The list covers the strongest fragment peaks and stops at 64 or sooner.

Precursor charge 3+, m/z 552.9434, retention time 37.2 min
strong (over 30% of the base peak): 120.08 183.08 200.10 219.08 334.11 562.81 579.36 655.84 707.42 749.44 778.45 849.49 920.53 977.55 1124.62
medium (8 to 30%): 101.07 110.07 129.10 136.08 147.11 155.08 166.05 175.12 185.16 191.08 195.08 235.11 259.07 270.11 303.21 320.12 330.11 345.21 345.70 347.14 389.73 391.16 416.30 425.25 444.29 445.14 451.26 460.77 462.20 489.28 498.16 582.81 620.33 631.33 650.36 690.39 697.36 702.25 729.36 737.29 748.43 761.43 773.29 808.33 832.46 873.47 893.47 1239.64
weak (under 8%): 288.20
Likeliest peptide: AQM[Oxidation]ADFGAAAQYLRK
How sure: secure
Elemental formula: C72H113N21O22S; Mass error: -0.4 ppm; Intensity explained: 78%; Bonds covered: 13 of 14; Organism: Homo sapiens; Precursor neutral mass: 1655.808 Da; Termini: one end was not made by the enzyme
Fragment ions: 101.07 -> imm Q, 120.08 -> imm F, 129.10 -> y1-H2O, 136.08 -> imm Y, 147.11 -> y1, 183.08 -> b2-NH3, 191.08 -> int. M[Oxidation]A-CO, 200.10 -> b2, 219.08 -> int. M[Oxidation]A, 303.21 -> y2, 320.12 -> int. DFG, 330.11 -> b3-NH3, 334.11 -> int. M[Oxidation]AD, 345.70 -> y5-NH3^2, 347.14 -> b3, 389.73 -> y6^2, 391.16 -> int. ADFG, 416.30 -> y3, 425.25 -> y7^2, 460.77 -> y8^2, 489.28 -> y9^2, 562.81 -> y10^2, 579.36 -> y4, 620.33 -> y11^2, 655.84 -> y12^2, 690.39 -> y5-NH3, 697.36 -> y13-CH4SO^2, 707.42 -> y5, 729.36 -> y13^2, 737.29 -> b7, 761.43 -> y6-NH3, 778.45 -> y6, 808.33 -> b8, 832.46 -> y7-NH3, 849.49 -> y7, 920.53 -> y8, 977.55 -> y9, 1124.62 -> y10, 1239.64 -> y11

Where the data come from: Source species: Homo sapiens. Sample details: material: right atrium biopsy; clinical group: mitral valve regurgitation; fraction: 12. enzyme=trypsin. Recorded with HCD fragmentation (instrument: Q Exactive).